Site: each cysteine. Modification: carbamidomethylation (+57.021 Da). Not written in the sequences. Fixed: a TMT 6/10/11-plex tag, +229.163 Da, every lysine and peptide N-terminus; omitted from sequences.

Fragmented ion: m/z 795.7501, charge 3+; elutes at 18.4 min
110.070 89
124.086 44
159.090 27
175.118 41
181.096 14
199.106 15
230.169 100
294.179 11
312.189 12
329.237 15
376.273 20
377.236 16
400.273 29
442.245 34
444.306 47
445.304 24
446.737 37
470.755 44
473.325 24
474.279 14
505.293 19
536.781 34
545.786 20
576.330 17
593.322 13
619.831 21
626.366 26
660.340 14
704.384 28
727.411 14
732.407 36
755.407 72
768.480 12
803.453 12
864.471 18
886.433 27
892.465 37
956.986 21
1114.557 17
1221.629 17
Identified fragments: 175.118 y1 +R, 474.279 y3 +LW, 660.340 y5 +GE, 886.433 y7 +PE, 619.831 y10++ +PVR, 377.236 b1 +F, 505.293 b2 +Q, 576.330 b3 +A, 704.384 b4 +Q, 803.453 b5 +V, 1221.629 y10-NH3, 159.090 immonium W, 230.169 intact tag
Proposed peptide: FQAQVSQEPVRPEGELWR [0.99]
Error: -6.5 ppm
Intensity explained: 31%
Backbone bonds with an ion: 10 of 17
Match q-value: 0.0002
Observed mass: 2384.228 Da
Order not shown by the fragments: S6-E8, P9-R11, P12-E13, G14-E15, L16-W17

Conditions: Digestion: trypsin. Fragmented using HCD.